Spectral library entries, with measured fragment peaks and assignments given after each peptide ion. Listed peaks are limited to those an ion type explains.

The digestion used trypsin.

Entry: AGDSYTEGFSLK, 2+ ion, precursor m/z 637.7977
```
- 120.081|11 "imm(F)"
- 136.075|26 "imm(Y)"
- 147.110|24 "y1"
- 201.122|4 "int. SL"
- 223.108|11 "int. SY-CO"
- 231.096|4 "int. TE"
- 251.103|4 "int. SY"
- 331.125|12 "b4"
- 551.320|31 "y5"
- 680.362|32 "y6"
- 763.402|6 "y7-H2O"
- 781.409|100 "y7"
- 926.463|4 "y8-H2O"
- 944.473|45 "y8"
- 1013.497|17 "y9-H2O"
- 1031.506|39 "y9"
- 1146.532|12 "y10"
- 1203.552|10 "y11"
```
Chance of being right: 99%

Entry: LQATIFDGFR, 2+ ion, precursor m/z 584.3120
```
- 120.081|37 "imm(F)"
- 175.119|24 "y1"
- 225.124|14 "b2-NH3"
- 242.150|36 "b2"
- 313.187|6 "b3"
- 379.208|36 "y3"
- 641.304|30 "y5"
- 754.389|18 "y6"
- 855.434|36 "y7"
- 908.465|9 "y8-H2O"
- 926.472|100 "y8"
- 1036.521|8 "y9-H2O"
- 1037.507|15 "y9-NH3"
- 1054.534|9 "y9"
```
Chance of being right: 99%

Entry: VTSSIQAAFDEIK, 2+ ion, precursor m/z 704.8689
```
- 120.080|45 "imm(F)"
- 129.101|100 "y1-H2O"
- 201.121|32 "b2"
- 260.196|10 "y2"
- 357.178|13 "b4-H2O"
- 504.276|10 "y4"
- 687.359|20 "b7"
- 722.374|24 "y6"
- 793.411|43 "y7"
- 904.446|35 "y8-NH3"
- 921.469|47 "y8"
- 1034.547|17 "y9"
- 1121.583|19 "y10"
- 1208.609|40 "y11"
```
Chance of being right: 99%

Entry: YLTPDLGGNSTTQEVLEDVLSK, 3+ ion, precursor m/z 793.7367
```
- 136.074|78 "imm(Y)"
- 234.146|35 "y2"
- 249.160|72 "a2"
- 277.155|63 "b2"
- 326.172|11 "int. PDL"
- 347.230|27 "y3"
- 358.161|15 "int. LED"
- 378.203|34 "b3"
- 446.295|14 "y4"
- 457.230|18 "int. VLED"
- 554.256|11 "int. PDLGGN"
- 690.367|67 "y6"
- 803.452|100 "y7"
- 902.525|55 "y8"
- 931.460|16 "b9"
- 1000.482|19 "b10-H2O"
- 1031.570|51 "y9"
- 1142.586|19 "y10-NH3"
- 1159.618|31 "y10"
- 1260.651|22 "y11"
```
Chance of being right: 99%

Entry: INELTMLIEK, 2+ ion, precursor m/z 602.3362
```
- 129.104|56 "y1-H2O"
- 147.112|25 "y1"
- 200.139|32 "a2"
- 228.134|74 "b2"
- 258.145|21 "y2-H2O"
- 276.156|25 "y2"
- 340.155|20 "b3-NH3"
- 344.181|12 "int. ELT"
- 346.180|30 "int. LTM"
- 357.180|45 "b3"
- 389.241|29 "y3"
- 633.365|28 "y5"
- 702.356|10 "b6"
- 734.412|100 "y6"
- 847.497|60 "y7"
- 958.532|11 "y8-H2O"
- 976.538|63 "y8"
- 1073.561|13 "y9-NH3"
- 1090.581|62 "y9"
```
Chance of being right: 99%